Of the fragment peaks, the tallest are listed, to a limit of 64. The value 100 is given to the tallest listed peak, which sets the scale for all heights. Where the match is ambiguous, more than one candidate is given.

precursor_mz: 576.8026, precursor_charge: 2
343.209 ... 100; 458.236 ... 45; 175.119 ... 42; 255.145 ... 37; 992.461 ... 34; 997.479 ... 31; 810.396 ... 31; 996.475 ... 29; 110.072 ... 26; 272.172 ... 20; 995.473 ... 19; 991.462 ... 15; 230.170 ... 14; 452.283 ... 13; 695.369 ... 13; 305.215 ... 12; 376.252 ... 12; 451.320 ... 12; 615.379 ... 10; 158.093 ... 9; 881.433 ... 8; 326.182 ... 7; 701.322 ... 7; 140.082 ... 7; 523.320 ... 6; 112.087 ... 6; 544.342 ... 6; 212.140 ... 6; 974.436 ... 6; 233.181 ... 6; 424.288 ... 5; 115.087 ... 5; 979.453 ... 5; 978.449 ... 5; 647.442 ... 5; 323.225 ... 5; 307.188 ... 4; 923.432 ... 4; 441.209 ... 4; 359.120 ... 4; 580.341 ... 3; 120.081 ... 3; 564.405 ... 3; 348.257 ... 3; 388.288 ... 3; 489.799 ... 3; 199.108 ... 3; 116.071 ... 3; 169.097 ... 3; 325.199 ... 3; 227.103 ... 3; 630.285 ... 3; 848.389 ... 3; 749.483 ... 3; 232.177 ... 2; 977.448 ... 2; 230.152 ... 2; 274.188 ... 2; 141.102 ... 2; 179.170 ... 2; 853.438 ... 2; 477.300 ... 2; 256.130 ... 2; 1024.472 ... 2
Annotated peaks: 175.12 y1 | 272.17 y2 | 343.21 y3 | 458.24 y4 | 630.29 y6 | 701.32 y7 | 452.28 b1 | 523.32 b2 | 580.34 b3 | 695.37 b4 | 810.40 b5 | 881.43 b6 | 158.09 y1-NH3 | 255.15 y2-NH3 | 325.20 y3-H2O | 326.18 y3-NH3 | 441.21 y4-NH3 | 424.29 a1 | 853.44 a6 | 141.10 internal-AP-CO | 169.10 internal-AP | 359.12 internal-AGDD | 112.09 immonium R-NH3 | 120.08 immonium F | 305.22 cleaved tag
Assignment: [TMTpro]-FAGDDAPR (99%)
Mods: a TMTpro tag on the N-terminus
Formula: C44[13C]7H78N12[15N]2O16
Theoretical neutral mass: 1151.5896 Da
Share of listed intensity explained: 56%
Backbone bonds with an ion: 7 of 7
Observed mass: 1151.591 Da
Peptide ends: one end was not made by the enzyme

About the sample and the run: Digestion enzyme: trypsin. Fragmentation: HCD.